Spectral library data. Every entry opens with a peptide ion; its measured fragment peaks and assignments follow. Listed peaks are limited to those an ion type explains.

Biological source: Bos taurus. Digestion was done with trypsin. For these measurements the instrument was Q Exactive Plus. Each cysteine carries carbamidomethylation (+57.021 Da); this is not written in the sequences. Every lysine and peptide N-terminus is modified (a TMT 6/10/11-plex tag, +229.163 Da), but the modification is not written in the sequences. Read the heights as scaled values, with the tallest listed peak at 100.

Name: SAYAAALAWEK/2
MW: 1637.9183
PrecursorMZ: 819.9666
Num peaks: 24
102.055 4 immonium E
136.076 20 immonium Y
159.091 3 immonium W
230.170 100 cleaved tag
289.206 3 a(1)
317.202 12 b(1)
360.245 4 a(2)
376.275 44 y(1)
388.237 10 b(2)
505.319 9 y(2)
523.308 3 a(3)
551.304 11 b(3)
622.350 6 b(4)
673.384 7 y(3)-H2O
691.400 7 y(3)
693.375 11 b(5)
762.436 8 y(4)
764.409 14 b(6)
875.512 3 y(5)
877.496 7 b(7)
946.558 3 y(6)
948.546 6 b(8)
1017.590 3 y(7)
1088.615 3 y(8)
Reliability: confident, 99%

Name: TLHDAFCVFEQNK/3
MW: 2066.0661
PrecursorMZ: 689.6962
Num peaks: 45
101.071 3 immonium Q
102.055 1 immonium E
110.071 23 immonium H
120.081 29 immonium F
133.043 14 immonium C(cam)
159.077 2 int(DA-CO)
187.071 2 int(DA)
219.149 3 int(VF-CO)
230.170 38 cleaved tag
232.111 8 int(CV-CO)
247.144 2 int(VF)
249.122 5 int(FE-CO)
253.093 2 int(HD)
260.107 3 int(CV)
277.117 3 int(FE)
291.183 22 b(3)++
308.105 2 int(FC)
324.131 1 int(HDA)
331.218 6 b(1)
348.697 100 b(4)++
376.275 18 y(1)
384.215 79 b(5)++
416.307 3 a(2)
444.301 19 b(2)
448.744 1 b(6)-H2O++
457.750 20 b(6)++
473.292 3 y(2)-NH3
490.318 22 y(2)
537.765 16 b(7)++
553.364 2 a(3)
581.359 7 b(3)
587.297 3 b(8)++
600.363 2 y(3)-H2O
601.349 10 y(3)-NH3
618.376 18 y(3)
696.387 19 b(4)
747.419 15 y(4)
767.423 13 b(5)
877.461 4 y(5)-NH3
886.496 4 a(6)
894.486 19 y(5)
914.492 11 b(6)
993.552 3 y(6)
1074.526 5 b(7)
1153.588 2 y(7)
Reliability: confident, 99%

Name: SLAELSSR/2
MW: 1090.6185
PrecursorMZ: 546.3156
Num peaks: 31
102.055 12 immonium E
112.087 22 immonium R-NH3
157.107 4 y(1)-H2O
158.092 39 y(1)-NH3
175.119 81 y(1)
230.170 100 cleaved tag
245.124 22 y(2)-NH3
262.151 10 y(2)
289.207 12 a(1)
317.202 32 b(1)
332.157 16 y(3)-NH3
349.182 6 y(3)
401.201 4 int(AELS)
402.290 8 a(2)
412.276 4 b(2)-H2O
430.286 26 b(2)
445.239 8 y(4)-NH3
462.266 32 y(4)
473.332 8 a(3)
501.321 34 b(3)
537.311 26 prec-H2O++
591.310 5 y(5)
602.369 14 a(4)
630.364 83 b(4)
662.347 13 y(6)
715.450 4 a(5)
743.450 25 b(5)
775.423 11 y(7)
802.488 3 a(6)
812.478 7 b(6)-H2O
830.479 12 b(6)
Reliability: confident, 99%

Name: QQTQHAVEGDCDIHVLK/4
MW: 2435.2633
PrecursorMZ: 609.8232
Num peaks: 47
101.071 4 immonium Q
110.071 100 immonium H
133.043 3 immonium C(cam)
143.118 3 int(AV-CO)
171.112 2 int(AV)
181.108 3 int(HA-CO)
209.103 5 int(HA)
209.139 7 int(HV-CO)
223.155 2 int(IH-CO)
230.170 19 cleaved tag
237.134 4 int(HV)
251.150 5 int(IH)
276.064 3 int(DC)
330.233 1 a(1)
350.217 2 int(IHV)
358.228 5 b(1)
358.267 2 y(1)-H2O
363.246 8 y(4)++
376.275 19 y(1)
418.218 3 b(5)-NH3++
419.791 1 y(5)++
426.729 18 b(5)++
448.112 2 int(GDCD)
458.292 1 a(2)
462.248 13 b(6)++
486.287 8 b(2)
489.359 34 y(2)
511.781 5 b(7)++
559.338 2 a(3)
569.322 2 b(3)-H2O
576.302 4 b(8)++
587.335 7 b(3)
588.428 20 y(3)
662.331 5 b(10)++
687.398 4 a(4)
697.377 2 b(4)-H2O
707.866 2 y(10)++
715.393 22 b(4)
725.486 8 y(4)
757.394 3 y(11)++
791.343 1 b(12)-NH3++
792.917 2 y(12)++
799.855 12 b(12)++
852.448 3 b(5)
856.397 2 b(13)++
923.485 2 b(6)
1022.558 1 b(7)
Reliability: confident, 99%